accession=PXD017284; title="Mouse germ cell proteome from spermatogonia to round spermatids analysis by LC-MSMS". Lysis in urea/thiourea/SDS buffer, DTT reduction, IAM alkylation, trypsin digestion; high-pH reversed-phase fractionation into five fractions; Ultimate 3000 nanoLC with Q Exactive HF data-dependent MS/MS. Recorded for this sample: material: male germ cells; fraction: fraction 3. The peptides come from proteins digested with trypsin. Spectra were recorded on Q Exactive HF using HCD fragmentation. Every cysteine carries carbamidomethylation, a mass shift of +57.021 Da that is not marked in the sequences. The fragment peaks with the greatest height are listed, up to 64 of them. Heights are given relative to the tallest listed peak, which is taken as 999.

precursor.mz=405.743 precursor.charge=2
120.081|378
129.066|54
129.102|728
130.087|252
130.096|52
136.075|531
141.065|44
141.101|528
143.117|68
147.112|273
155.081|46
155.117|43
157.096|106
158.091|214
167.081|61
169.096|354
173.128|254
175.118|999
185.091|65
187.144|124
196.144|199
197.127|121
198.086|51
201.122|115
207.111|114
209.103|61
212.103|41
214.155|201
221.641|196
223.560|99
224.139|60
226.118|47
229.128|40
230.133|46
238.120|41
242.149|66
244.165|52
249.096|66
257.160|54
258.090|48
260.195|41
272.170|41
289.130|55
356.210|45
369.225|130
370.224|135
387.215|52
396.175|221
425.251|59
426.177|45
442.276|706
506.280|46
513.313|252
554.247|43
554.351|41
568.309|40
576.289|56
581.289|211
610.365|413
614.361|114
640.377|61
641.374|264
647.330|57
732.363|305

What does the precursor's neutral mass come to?
By the relation M = (m/z − 1.00728) × 2, M is 809.471 Da.

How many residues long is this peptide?
The peptide has 8 residues.

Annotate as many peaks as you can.
175.118 = y1 +R | 442.276 = y4 +PAV | 221.641 = y4²⁺ | 513.313 = y5 +A | 257.160 = y5²⁺ | 610.365 = y6 +P | 201.122 = b2 +LS | 158.091 = y1-NH3 | 425.251 = y4-NH3 | 173.128 = a2

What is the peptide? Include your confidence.
#1 LSPAPAVR (highly likely)

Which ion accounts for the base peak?
m/z 175.118: y1, the last residue (R), charge 1+.

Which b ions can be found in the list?
b2.

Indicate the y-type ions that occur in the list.
y1, y4, y5 and y6.